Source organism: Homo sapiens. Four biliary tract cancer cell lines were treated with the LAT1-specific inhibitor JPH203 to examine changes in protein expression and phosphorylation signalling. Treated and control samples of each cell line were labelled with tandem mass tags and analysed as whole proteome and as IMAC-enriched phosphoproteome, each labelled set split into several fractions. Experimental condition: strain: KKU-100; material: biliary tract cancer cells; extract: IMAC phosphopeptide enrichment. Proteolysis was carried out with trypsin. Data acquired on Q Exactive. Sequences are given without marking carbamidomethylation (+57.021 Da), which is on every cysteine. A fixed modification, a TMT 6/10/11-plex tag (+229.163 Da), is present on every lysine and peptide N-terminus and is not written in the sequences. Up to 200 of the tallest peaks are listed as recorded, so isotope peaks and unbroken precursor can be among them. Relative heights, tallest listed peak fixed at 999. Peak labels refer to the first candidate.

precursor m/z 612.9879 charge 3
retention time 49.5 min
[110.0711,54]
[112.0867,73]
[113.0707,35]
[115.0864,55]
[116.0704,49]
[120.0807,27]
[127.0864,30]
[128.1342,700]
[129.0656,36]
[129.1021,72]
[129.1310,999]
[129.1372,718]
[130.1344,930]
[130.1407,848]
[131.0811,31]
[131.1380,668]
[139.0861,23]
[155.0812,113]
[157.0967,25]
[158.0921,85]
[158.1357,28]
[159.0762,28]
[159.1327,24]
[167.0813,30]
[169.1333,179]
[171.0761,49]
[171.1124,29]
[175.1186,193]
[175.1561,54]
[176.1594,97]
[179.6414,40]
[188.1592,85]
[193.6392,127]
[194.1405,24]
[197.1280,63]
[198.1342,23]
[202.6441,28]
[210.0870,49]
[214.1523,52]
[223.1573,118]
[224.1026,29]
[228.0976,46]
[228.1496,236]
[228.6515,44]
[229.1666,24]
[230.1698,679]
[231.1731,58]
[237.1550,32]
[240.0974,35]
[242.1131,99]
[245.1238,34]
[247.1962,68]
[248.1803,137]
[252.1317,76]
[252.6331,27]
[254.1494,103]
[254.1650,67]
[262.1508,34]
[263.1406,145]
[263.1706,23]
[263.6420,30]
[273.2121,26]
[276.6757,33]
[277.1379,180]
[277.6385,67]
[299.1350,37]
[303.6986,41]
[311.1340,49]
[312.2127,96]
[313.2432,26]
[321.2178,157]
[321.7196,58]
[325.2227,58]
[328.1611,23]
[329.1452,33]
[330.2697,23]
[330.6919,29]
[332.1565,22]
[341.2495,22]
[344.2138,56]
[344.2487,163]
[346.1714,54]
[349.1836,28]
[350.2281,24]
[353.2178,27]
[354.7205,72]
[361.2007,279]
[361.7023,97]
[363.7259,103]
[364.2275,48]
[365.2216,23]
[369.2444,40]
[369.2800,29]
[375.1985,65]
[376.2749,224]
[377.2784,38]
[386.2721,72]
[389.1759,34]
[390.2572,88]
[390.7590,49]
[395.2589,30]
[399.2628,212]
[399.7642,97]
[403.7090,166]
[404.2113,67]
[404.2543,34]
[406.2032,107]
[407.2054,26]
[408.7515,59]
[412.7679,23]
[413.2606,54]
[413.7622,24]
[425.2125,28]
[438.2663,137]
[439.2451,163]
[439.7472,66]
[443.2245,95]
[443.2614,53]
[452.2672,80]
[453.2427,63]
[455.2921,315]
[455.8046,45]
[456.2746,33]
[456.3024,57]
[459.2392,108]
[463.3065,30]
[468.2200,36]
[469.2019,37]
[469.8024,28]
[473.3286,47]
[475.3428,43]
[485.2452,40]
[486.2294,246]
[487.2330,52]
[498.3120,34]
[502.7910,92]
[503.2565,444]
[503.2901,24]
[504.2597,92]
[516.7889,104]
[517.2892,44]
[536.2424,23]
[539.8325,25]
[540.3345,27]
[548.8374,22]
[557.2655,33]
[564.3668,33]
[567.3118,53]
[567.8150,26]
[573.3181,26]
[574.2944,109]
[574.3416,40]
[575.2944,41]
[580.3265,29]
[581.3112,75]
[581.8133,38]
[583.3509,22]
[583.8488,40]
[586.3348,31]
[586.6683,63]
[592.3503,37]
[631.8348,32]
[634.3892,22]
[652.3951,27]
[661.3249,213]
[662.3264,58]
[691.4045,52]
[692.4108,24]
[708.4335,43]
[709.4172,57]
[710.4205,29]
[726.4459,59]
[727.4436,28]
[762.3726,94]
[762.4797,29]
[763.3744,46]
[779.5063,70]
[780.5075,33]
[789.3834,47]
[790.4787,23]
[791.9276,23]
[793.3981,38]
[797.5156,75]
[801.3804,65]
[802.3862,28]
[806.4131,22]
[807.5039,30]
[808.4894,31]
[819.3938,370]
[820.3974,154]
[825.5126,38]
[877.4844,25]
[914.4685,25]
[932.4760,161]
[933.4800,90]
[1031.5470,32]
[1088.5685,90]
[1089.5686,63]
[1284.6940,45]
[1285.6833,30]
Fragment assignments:
112.0867  R-17 immonium
128.1342  reporter
129.1310  reporter
129.1372  reporter
130.1344  reporter
130.1407  reporter
131.1380  reporter
158.0921  y1-17
175.1186  y1
193.6392  b1(2+)
194.1405  b1(2+)+i
224.1026  internal-PGS-18
228.1496  b2-98(2+)
228.6515  b2-98(2+)+i
230.1698  intact tag
231.1731  intact tag+i
242.1131  internal-PGS
245.1238  y2-17
252.1317  y5(2+)
252.6331  y5(2+)+i
254.1494  internal-PVG
262.1508  y2
276.6757  b3-98(2+)
277.1379  b2(2+)
277.6385  b2(2+)+i
329.1452  internal-PGSS
332.1565  y3-17
349.1836  y3
353.2178  internal-PVGV
354.7205  b5-98(2+)
375.1985  b4(2+)
386.2721  b1
389.1759  y4-17
403.7090  b5(2+)
404.2113  b5(2+)+i
404.2543  b6-98(2+)
406.2032  y4
407.2054  y4+i
453.2427  b6(2+)
455.2921  b2-98
485.2452  y5-18
486.2294  y5-17
487.2330  y5-17+i
503.2565  y5
504.2597  y5+i
536.2424  b2-17
539.8325  b9-98(2+)
540.3345  b9-98(2+)+i
557.2655  y6-17
574.2944  y6
575.2944  y6+i
580.3265  p-98(3+)
583.3509  b10-98(2+)
661.3249  y7
662.3264  y7+i
708.4335  b5-98
762.3726  y8
763.3744  y8+i
789.3834  b5-17
801.3804  y9-18
802.3862  y9-18+i
806.4131  b5
807.5039  b6-98
819.3938  y9
820.3974  y9+i
914.4685  y10-18
932.4760  y10
933.4800  y10+i
1031.5470  y11
1088.5685  y12
1089.5686  y12+i
1284.6940  y14
Potential peptides:
#1 RS[+79.9663]PVGVLGTSAPGSSR (confidence 0.99)
Theoretical neutral mass: 1835.9458 Da; Share of listed intensity explained: 61%; Bond coverage: 14 of 15; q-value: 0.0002; Protein: Isoform 2 of RING-type E3 ubiquitin-protein ligase PPIL2 (PPIL2, Q13356-2); Residues: 507-522; Organism: Homo sapiens